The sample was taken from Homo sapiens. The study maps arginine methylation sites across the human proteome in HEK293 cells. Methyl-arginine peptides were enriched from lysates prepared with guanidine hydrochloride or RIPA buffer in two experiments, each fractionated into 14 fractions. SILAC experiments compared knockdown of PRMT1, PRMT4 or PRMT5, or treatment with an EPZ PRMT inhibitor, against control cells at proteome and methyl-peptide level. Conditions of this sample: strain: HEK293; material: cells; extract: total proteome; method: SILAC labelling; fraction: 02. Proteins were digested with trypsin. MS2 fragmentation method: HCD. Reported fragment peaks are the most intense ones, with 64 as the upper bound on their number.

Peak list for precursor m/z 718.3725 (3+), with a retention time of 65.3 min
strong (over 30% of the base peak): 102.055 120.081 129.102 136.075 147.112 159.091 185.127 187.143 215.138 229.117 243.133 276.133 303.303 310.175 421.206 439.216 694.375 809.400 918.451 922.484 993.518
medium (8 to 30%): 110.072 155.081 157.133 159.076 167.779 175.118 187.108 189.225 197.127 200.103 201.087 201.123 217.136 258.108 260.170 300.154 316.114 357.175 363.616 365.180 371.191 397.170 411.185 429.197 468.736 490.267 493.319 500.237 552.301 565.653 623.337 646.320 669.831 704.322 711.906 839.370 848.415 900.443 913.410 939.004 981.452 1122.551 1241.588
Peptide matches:
1. TLFQLDEAIEALDAAIEYK (confidence 0.99)
Modified residues: none | Formula: C98H153N21O33 | Precursor error: +0.8 ppm | Matched intensity: 76% | Backbone bonds with an ion: 13 of 18 | Taxon: Homo sapiens | Neutral mass: 2152.096 Da | Order not shown by the fragments: T1-L2, F3-Q4, L5-A8
Fragment annotation: 102.06 Imm-E, 120.08 Imm-F, 129.10 y1-18, 136.08 Imm-Y, 147.11 y1, 157.13 AI-28 internal, 185.13 AI internal, 187.14 a2, 197.13 b2-18, 201.09 EA internal, 201.12 LD-28 internal, 215.14 b2, 229.12 LD internal, 243.13 IE internal, 258.11 DAA internal, 276.13 FQ internal, 300.15 ALD internal, 310.18 y2, 316.11 DEA internal, 357.18 QLD internal, 371.19 ALDA internal, 421.21 y3-18, 429.20 LDEA internal, 439.22 y3, 490.27 b4, 552.30 y4, 623.34 y5, 694.38 y6, 809.40 y7, 900.44 b8-18, 918.45 b8, 922.48 y8, 993.52 y9, 1122.55 y10